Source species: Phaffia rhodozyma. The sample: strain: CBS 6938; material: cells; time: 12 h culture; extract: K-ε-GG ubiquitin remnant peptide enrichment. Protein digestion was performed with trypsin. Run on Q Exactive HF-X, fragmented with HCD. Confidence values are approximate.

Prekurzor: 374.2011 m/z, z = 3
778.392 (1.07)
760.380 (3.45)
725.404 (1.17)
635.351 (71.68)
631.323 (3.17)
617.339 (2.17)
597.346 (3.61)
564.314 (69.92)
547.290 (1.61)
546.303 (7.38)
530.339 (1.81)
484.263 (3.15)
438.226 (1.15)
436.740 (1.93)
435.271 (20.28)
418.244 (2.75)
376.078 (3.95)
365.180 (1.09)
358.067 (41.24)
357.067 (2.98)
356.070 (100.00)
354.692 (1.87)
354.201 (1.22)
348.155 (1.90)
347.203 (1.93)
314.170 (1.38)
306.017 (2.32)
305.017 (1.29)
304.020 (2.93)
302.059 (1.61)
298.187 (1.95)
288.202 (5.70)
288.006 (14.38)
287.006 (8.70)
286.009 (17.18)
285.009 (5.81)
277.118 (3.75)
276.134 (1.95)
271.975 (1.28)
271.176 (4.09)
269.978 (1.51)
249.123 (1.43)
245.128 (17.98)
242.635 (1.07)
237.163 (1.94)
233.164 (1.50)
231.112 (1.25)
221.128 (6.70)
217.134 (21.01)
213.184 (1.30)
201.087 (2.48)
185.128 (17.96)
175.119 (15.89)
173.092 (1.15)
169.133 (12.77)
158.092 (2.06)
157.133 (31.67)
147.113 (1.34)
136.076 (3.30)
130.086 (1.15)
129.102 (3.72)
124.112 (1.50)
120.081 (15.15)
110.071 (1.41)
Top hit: TFFQIHTAR (good)
Mods: none | Elemental formula: C52H77N15O13 | Error: -0.9 ppm | Bonds covered: 7 of 8 | Precursor neutral mass: 1119.581 Da
Fragment ions:
778.392 (1.07) <?>
760.380 (3.45) <?>
725.404 (1.17) <y6+>
635.351 (71.68) <?>
631.323 (3.17) <?>
617.339 (2.17) <?>
597.346 (3.61) <y5+>
564.314 (69.92) <?>
547.290 (1.61) <?>
546.303 (7.38) <?>
530.339 (1.81) <?>
484.263 (3.15) <y4+>
438.226 (1.15) <b7++>
436.740 (1.93) <y7++>
435.271 (20.28) <?>
418.244 (2.75) <?>
376.078 (3.95) <?>
365.180 (1.09) <?>
358.067 (41.24) <?>
357.067 (2.98) <?>
356.070 (100.00) <?>
354.692 (1.87) <y6-NH3++>
354.201 (1.22) <y6-H2O++>
348.155 (1.90) <?>
347.203 (1.93) <y3+>
314.170 (1.38) <?>
306.017 (2.32) <?>
305.017 (1.29) <?>
304.020 (2.93) <?>
302.059 (1.61) <?>
298.187 (1.95) <?>
288.202 (5.70) <?>
288.006 (14.38) <?>
287.006 (8.70) <?>
286.009 (17.18) <?>
285.009 (5.81) <?>
277.118 (3.75) <?>
276.134 (1.95) <?>
271.975 (1.28) <?>
271.176 (4.09) <?>
269.978 (1.51) <?>
249.123 (1.43) <b2+>
245.128 (17.98) <?>
242.635 (1.07) <y4++>
237.163 (1.94) <?>
233.164 (1.50) <?>
231.112 (1.25) <b2-H2O+>
221.128 (6.70) <a2+>
217.134 (21.01) <?>
213.184 (1.30) <?>
201.087 (2.48) <?>
185.128 (17.96) <?>
175.119 (15.89) <y1+>
173.092 (1.15) <?>
169.133 (12.77) <?>
158.092 (2.06) <y1-NH3+>
157.133 (31.67) <?>
147.113 (1.34) <?>
136.076 (3.30) <?>
130.086 (1.15) <?>
129.102 (3.72) <?>
124.112 (1.50) <?>
120.081 (15.15) <imm F>
110.071 (1.41) <imm H>